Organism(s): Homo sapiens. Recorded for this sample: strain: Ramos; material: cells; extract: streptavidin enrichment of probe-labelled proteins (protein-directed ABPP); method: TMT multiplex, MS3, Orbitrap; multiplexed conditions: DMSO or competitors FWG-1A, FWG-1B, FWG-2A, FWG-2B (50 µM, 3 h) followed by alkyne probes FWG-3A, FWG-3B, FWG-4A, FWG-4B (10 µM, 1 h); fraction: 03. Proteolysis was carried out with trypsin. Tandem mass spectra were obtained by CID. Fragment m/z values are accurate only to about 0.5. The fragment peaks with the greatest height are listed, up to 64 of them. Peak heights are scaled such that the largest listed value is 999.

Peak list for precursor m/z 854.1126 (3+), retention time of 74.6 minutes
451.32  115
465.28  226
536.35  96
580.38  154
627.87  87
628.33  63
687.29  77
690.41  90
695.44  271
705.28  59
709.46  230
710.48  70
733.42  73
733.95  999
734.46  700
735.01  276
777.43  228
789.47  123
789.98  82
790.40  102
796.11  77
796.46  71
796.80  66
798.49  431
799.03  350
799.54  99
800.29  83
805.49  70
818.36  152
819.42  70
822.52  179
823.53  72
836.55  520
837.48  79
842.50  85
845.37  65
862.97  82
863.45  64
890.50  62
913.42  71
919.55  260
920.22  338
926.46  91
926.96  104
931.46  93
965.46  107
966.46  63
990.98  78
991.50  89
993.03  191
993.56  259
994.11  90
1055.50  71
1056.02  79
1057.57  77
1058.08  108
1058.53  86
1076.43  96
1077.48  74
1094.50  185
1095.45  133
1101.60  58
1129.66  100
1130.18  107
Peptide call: SSQGSEFLEEPDK[+304.2071]LEEK[+304.2071]
Chance of being right: 0.99
Elemental formula: C99[13C]14H180N22[15N]4O40 | Error: -1.6 ppm | Share of listed intensity explained: 47% | Bond coverage: 11 of 16 | Protein match: ORC ubiquitin ligase 1 (OBI1, Q5W0B1) | Protein positions: 570-586 | Order taken from the database: S1-Q3, G4-S5, P11-K13
Ions assigned:
m/z 733.95: y7(2+)
m/z 836.55: b8
m/z 798.49: y8(2+)
m/z 919.55: y10(2+)
m/z 709.46: y3
m/z 993.03: y11(2+)
m/z 1094.50: b10
m/z 822.52: y4
m/z 580.38: y2
m/z 818.36: b8-18
m/z 1095.45: b10 13C
m/z 451.32: y1
m/z 965.46: b9
m/z 926.96: b14(2+)
m/z 1129.66: y14(2+)
m/z 862.97: y9(2+)
m/z 837.48: b8 13C
m/z 990.98: b15(2+)
m/z 1057.57: y12(2+)
m/z 823.53: y4 13C
m/z 1055.50: b16(2+)
m/z 805.49: y4-17
m/z 710.48: y3 13C
m/z 966.46: b9 13C
m/z 705.28: b7-18